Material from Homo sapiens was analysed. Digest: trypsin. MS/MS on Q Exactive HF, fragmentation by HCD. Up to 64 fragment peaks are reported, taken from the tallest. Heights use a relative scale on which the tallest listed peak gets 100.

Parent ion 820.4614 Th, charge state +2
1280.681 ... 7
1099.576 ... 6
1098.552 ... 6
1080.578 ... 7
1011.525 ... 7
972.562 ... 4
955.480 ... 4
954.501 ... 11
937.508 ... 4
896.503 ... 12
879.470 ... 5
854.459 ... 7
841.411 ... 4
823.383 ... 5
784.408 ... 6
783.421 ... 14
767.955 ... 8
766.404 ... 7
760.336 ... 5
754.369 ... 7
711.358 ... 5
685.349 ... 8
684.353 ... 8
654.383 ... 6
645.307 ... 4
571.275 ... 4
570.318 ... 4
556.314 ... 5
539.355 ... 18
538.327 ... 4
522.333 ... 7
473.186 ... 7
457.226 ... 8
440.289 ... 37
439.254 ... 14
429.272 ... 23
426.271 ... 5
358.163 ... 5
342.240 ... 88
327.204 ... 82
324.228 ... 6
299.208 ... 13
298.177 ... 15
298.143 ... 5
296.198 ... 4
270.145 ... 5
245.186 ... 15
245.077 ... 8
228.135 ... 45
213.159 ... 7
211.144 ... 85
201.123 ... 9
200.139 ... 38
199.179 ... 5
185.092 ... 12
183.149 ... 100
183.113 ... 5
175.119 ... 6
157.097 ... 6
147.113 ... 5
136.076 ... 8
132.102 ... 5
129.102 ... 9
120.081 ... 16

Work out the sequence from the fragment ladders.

The neutral mass is 1638.908 Da for the 2+ precursor at m/z 820.4614.

y series, read from the C-terminus, beginning at water plus a proton (19.018):
y1 132.102: +113.084 = L/I
y2 245.186: +113.084 = L/I
y3 342.240: +97.054 = P
y4 429.272: +87.032 = S
The whole peptide (MH+) lies 1210.64 above the last y ion, matching a gap of unknown composition

b series (read from the N-terminus; start 1.007, a proton):
b2 228.135: +227.128 = possibly A + R, or L/I + N, or Q + V (order not shown)
b3 327.204: +99.069 = V
b4 440.289: +113.085 = L/I
b5 539.355: +99.066 = V
b6 654.383: +115.028 = D
b7 783.421: +129.038 = E
b8 896.503: +113.082 = L/I
b9 1011.525: +115.022 = D
b10 1098.552: +87.027 = S

Between the cleavages of b 1098.552 and y 429.272, by the precursor mass: 113.10 = L/I

Partial sequence: <gap 227.128>VLVDELDSLSPLL. Leu and Ile weigh the same, so both are written L.

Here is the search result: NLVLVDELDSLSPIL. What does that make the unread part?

NL accounts for the 227.128 gap (calc. 227.127).
The whole peptide comes to 1638.908 Da, against 1638.908 measured.

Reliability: 99%
Assignments: [(132.10, "y1"), (157.10, "internal SP-28"), (183.11, "internal SL-18"), (183.15, "internal PI-28"), (185.09, "internal SP"), (200.14, "a2"), (201.12, "internal SL"), (211.14, "internal PI"), (213.16, "internal LV"), (228.14, "b2"), (245.08, "internal DE"), (245.19, "y2"), (298.18, "internal LSP"), (299.21, "a3"), (324.23, "y3-18"), (327.20, "b3"), (342.24, "y3"), (358.16, "internal DEL"), (429.27, "y4"), (440.29, "b4"), (457.23, "internal LVDE"), (473.19, "internal DELD"), (522.33, "b5-17"), (539.36, "b5"), (654.38, "b6"), (766.40, "b7-17"), (783.42, "b7"), (879.47, "b8-17"), (896.50, "b8"), (1011.53, "b9"), (1080.58, "b10-18"), (1098.55, "b10"), (1280.68, "b12-18")]